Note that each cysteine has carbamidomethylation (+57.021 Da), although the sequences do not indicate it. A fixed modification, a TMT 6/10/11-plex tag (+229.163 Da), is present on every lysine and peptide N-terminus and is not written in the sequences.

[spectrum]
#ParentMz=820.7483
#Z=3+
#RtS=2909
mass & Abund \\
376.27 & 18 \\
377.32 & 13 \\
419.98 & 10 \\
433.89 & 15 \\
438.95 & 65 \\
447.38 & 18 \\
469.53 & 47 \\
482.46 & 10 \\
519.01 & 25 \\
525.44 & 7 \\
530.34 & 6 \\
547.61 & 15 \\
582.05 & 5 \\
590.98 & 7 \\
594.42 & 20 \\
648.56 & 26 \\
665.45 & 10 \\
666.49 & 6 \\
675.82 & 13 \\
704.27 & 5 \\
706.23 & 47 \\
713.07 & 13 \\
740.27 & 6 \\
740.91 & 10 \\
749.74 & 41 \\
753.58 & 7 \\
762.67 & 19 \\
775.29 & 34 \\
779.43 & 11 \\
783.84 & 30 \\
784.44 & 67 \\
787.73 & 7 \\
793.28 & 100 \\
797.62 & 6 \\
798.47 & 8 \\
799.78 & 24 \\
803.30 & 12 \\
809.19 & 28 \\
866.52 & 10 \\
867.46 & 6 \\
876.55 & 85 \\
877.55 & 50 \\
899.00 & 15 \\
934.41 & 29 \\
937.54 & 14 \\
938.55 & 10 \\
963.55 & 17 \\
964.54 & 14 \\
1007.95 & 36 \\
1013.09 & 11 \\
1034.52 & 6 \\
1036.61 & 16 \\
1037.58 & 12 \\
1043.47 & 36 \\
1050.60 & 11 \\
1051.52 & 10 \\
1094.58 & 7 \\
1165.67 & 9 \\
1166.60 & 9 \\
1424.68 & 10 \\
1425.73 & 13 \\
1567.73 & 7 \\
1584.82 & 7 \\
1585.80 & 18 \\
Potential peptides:
* AHSPMIAVGSDDSSPNAM[+15.9949]AK (confident)
Modifications: oxidation on M18
Intensity explained: 71%
Bond coverage: 15 of 19
Protein: Nucleoporin SEH1 (SEH1L, Q96EE3)
Protein positions: 177-196
Neutral mass: 2459.223 Da
Order not fixed by the main ion series: A1-S3, P4-I6
Matched peaks:
mz,ion
376.27,y1
433.89,b6++
438.95,y6++
447.38,y2
469.53,b7++
482.46,y7++
519.01,b8++
525.44,b3
547.61,b9++
582.05,b10-H2O++
590.98,b10++
594.42,y3
648.56,b11++
665.45,y4
706.23,b12++
713.07,y12++
749.74,b13++
762.67,y13++
779.43,y5
783.84,b14-H2O++
793.28,b14++
866.52,b6
867.46,b6 13C
876.55,y6
877.55,y6 13C
934.41,b17++
937.54,b7
938.55,b7 13C
963.55,y7
1007.95,b18++
1036.61,b8
1037.58,b8 13C
1043.47,b19++
1050.60,y8
1165.67,y9
1424.68,y12
1584.82,b14

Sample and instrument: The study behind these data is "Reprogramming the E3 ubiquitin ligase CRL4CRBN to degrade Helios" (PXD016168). The sample comes from Homo sapiens. Experimental condition: run type: fraction series; strain: Jurkat; material: cells; health: T-cell acute lymphoblastic leukemia cell line; time: 4 hours; tmt channels: vehicle (DMSO) x3, ALV1 1 µM, ALV2 1 µM; fraction: 8. Enzyme: trypsin. For these measurements the instrument was Orbitrap Fusion Lumos and fragmentation was done by CID. Fragments were measured at unit resolution, so match them within 0.5 m/z.